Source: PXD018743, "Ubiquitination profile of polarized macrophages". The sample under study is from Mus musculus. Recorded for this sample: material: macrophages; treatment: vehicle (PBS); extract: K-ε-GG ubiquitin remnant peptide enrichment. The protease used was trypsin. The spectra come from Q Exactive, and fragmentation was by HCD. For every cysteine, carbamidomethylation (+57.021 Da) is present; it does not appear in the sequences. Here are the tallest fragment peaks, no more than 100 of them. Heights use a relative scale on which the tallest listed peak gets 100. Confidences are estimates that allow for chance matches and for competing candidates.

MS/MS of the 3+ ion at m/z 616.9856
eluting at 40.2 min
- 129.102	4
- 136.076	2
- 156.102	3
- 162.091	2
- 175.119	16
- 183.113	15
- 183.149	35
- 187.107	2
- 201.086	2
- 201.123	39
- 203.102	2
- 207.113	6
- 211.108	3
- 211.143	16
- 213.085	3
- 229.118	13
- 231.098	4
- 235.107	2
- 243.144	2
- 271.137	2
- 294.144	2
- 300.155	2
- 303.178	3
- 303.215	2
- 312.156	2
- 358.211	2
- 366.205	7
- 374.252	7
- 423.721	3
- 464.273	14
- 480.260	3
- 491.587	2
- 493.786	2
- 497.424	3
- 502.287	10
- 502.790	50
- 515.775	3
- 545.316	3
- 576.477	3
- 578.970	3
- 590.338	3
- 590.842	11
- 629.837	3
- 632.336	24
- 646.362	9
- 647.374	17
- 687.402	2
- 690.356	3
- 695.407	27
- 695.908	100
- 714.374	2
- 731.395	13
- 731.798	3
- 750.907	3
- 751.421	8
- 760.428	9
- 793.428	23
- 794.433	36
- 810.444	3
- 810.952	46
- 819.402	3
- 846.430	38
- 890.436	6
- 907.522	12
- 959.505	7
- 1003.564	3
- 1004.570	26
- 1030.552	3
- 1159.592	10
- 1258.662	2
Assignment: FSNK[GG]VEAIDVEEAKR
How sure: secure
Close rivals: n/a
Modified residues: a diglycine remnant of ubiquitin on K4; Molecular formula: C79H129N23O28; Precursor error: -1.5 ppm; Matched intensity: 23%; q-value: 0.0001; Source protein: DNA replication licensing factor MCM4 (Mcm4, P49717); Position in protein: 748-762; Taxon: Mus musculus; Residues whose order the peaks leave open: F1-S2
Fragment annotation: 846.430 = y7 | 632.336 = y5 | 175.119 = y1 | 731.395 = y6 | 1159.592 = y10 | 366.205 = y6++ | 374.252 = y3 | 959.505 = y8 | 890.436 = b7 | 207.113 = a2 | 423.721 = y7++ | 480.260 = y8++ | 750.907 = y12++ | 515.775 = y9++ | 690.356 = b5 | 629.837 = y11++ | 819.402 = b6 | 1030.552 = y9 | 714.374 = y6-NH3 | 1258.662 = y11 | 243.144 = y4-H2O++ | 235.107 = b2 | 300.155 = internal-VEA | 303.215 = y2